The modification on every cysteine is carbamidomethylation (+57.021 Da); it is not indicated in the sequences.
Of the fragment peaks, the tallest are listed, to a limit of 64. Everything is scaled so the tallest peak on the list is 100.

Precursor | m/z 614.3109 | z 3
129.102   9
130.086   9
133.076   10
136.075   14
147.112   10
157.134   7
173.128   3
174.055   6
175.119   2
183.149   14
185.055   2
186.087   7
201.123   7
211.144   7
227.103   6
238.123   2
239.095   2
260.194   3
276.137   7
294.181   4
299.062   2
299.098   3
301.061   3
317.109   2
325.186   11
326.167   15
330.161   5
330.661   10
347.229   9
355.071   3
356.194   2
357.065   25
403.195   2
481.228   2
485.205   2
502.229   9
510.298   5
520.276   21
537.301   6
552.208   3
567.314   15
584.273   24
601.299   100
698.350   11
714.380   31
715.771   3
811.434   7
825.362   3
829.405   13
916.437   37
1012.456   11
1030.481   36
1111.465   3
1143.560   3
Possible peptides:
* KM(ox)PEVPLNSDFGYSIK (confidence 99%)
Modified residues: oxidation on M2; Formula: C83H129N19O26S; Error: +1.7 ppm; Cleavages seen: 12 of 15; Protein match: Carboxypeptidase regulatory-like domain-containing protein (SAMN05444388_104406, A0A1M5N398); Location: 339-354; Observed mass: 1839.911 Da; Residues the ladder does not order: K1-M2, P3-E4, G12-Y13
Matched peaks:
129.102: y1-H2O
130.086: y1-NH3
136.075: immonium Y
147.112: y1
173.128: int(SI-CO)
183.149: int(PL-CO)
201.123: int(SI)
211.144: int(PL)
227.103: int(PE)
260.194: y2
276.137: b2
299.098: int(NSD-H2O)
317.109: int(NSD)
325.186: int(PLN)
326.167: int(PEV)
347.229: y3
485.205: b4-NH3
502.229: b4
537.301: b5-CH4SO
567.314: y5
584.273: b5-NH3
601.299: b5
698.350: b6
714.380: y6
811.434: b7
829.405: y7
916.437: y8
1030.481: y9
1143.560: y10

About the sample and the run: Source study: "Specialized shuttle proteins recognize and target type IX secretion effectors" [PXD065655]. The sample material stems from Flavobacterium johnsoniae. Sample details: strain: CJ1827 (streptomycin-resistant derivative of ATCC 17061); material: cell lysate; medium: Casitone Yeast Extract (CYE); extract: anti-GFP co-immunoprecipitation after DSSO cross-linking. Digestion of the proteins employed trypsin. The instrument was Q Exactive Plus. Where isotope peaks gave a fragment's charge, it was converted to its singly charged m/z.